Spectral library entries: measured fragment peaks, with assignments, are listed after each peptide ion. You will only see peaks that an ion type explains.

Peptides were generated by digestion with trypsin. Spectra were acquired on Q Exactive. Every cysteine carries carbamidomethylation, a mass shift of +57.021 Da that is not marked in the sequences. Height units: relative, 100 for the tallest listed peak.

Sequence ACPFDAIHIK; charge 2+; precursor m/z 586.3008
* 84.081 17 immonium K-NH3
* 86.097 44 immonium L/I
* 110.072 19 immonium H
* 120.081 12 immonium F
* 129.102 24 y1-H2O
* 130.086 7 y1-NH3
* 133.043 3 immonium C(cam)
* 147.113 14 y1
* 157.134 4 AI-CO internal
* 185.129 3 AI internal
* 204.080 21 a2
* 217.134 19 PF-CO internal
* 223.155 10 IH-CO internal
* 232.075 25 b2
* 245.129 5 PF internal
* 251.150 20 IH internal
* 260.197 10 y2
* 322.188 6 AIH internal
* 334.139 3 FDA internal
* 360.156 18 PFD internal
* 379.244 3 y3-H2O
* 397.256 36 y3
* 431.193 26 PFDA internal
* 437.215 10 DAIH internal
* 510.340 9 y4
* 544.276 17 PFDAI internal
* 581.378 16 y5
* 681.336 72 PFDAIH internal
* 696.404 32 y6
* 843.472 40 y7
* 922.513 3 y8-H2O
* 940.525 100 y8
Est. probability: 0.99

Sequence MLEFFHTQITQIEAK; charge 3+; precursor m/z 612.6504
* 130.086 15 y1-NH3
* 147.113 25 y1
* 197.129 6 IT-H2O internal
* 200.140 4 y2-H2O
* 201.124 11 y2-NH3
* 215.139 16 IT internal
* 217.137 100 a2
* 218.150 28 y2
* 230.114 10 TQ internal
* 239.114 6 HT internal
* 243.134 18 LE internal
* 245.132 14 b2
* 249.124 9 EF-CO internal
* 277.119 6 EF internal
* 285.135 10 FH internal
* 329.182 17 y3-H2O
* 343.198 7 TQI internal
* 347.192 10 y3
* 432.204 5 FFH internal
* 460.277 8 y4
* 533.253 5 FFHT internal
* 561.247 7 EFFH internal
* 588.337 8 y5
* 689.381 13 y6
* 796.416 6 y13 2+
* 802.467 17 y7
* 930.528 15 y8
* 1031.574 42 y9
* 1150.623 27 y10-H2O
* 1168.633 39 y10
* 1573.798 9 y13-H2O
Est. probability: 0.99

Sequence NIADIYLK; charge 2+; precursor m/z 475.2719
* 84.081 14 immonium K-NH3
* 86.097 100 immonium L/I
* 88.040 12 immonium D
* 129.102 16 y1-H2O
* 130.087 12 y1-NH3
* 136.076 16 immonium Y
* 147.113 21 y1
* 187.072 2 AD internal
* 200.140 72 a2
* 201.124 3 DI-CO internal
* 228.135 8 b2
* 229.119 4 DI internal
* 242.187 2 y2-H2O
* 249.160 6 IY-CO internal
* 260.197 16 y2
* 277.154 6 IY internal
* 300.155 28 IAD internal
* 392.182 8 DIY internal
* 423.262 19 y3
* 463.219 11 ADIY internal
* 536.344 14 y4
* 651.373 10 y5
* 722.409 33 y6
Est. probability: 0.99